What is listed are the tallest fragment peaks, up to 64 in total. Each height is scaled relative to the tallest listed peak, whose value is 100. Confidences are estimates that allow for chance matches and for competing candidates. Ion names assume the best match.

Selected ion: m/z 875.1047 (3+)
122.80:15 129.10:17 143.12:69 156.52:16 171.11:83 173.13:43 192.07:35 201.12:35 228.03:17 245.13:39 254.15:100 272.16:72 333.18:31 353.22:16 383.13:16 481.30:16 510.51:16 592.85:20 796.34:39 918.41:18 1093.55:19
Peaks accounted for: 333.18 = y3 +GEK; 796.34 = y7; 1093.55 = y10 +ALI; 171.11 = b2 +VA; 272.16 = b3 +T; 129.10 = y1-H2O; 254.15 = b3-H2O; 353.22 = b4-H2O; 143.12 = a2; 173.13 = int(TV-CO); 201.12 = int(TV)
Peptide matches:
- VATVEYDPNRSANIALINYADGEK | 0.60
- another sequence or form | 0.40
Neutral mass: 2622.292 Da

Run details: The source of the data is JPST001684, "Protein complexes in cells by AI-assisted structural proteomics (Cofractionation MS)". The sample derives from Bacillus subtilis subsp. subtilis str. 168. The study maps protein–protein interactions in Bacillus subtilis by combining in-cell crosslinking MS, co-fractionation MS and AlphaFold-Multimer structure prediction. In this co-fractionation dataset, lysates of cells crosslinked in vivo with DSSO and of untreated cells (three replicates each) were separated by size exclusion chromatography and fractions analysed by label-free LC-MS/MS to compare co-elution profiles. The protein sample was treated with trypsin for digestion. Source instrument: Q Exactive.